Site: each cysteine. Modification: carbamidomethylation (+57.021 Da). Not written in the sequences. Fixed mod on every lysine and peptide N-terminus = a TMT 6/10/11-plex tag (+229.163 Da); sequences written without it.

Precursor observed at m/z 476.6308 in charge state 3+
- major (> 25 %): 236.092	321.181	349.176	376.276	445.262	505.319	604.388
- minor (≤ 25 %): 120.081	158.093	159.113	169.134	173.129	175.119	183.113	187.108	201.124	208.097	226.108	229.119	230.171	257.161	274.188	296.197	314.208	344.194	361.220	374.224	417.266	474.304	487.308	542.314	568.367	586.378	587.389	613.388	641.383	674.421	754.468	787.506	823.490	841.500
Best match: SGAPVLSLLSVR - 99%
Matched intensity: 30%
Bond coverage: 10 of 11
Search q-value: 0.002
Taxon: Homo sapiens
Precursor neutral mass: 1426.871 Da
Fragment annotation:
y1	175.119
y2	274.188
y3	361.220
y4	474.304
y5	587.389
y6	674.421
y7	787.506
b2	374.224
b3	445.262
b4	542.314
b5	641.383
b6	754.468
b7	841.500
y1-NH3	158.093
y2-NH3	257.161
y3-NH3	344.194
b7-H2O	823.490
a3	417.266
a5	613.388
int LSL-H2O	296.197
int LSL	314.208
intact tag	230.171

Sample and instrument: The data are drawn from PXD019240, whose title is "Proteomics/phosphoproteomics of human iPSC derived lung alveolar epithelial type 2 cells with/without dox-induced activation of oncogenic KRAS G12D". Sample species: Homo sapiens. Sample details: strain: iPSC line with NKX2-1 GFP and SFTPC tdTomato reporters; material: iPSC-derived alveolar epithelial type 2 cells; genotype: doxycycline-inducible KRAS G12D in AAVS1; extract: whole proteome; tmt mix: doxycycline vs vehicle. Proteins were digested with trypsin. Data acquired on Q Exactive HF-X. These are deconvoluted peaks, so an ion of higher charge, the precursor included, can appear at its 1+ m/z.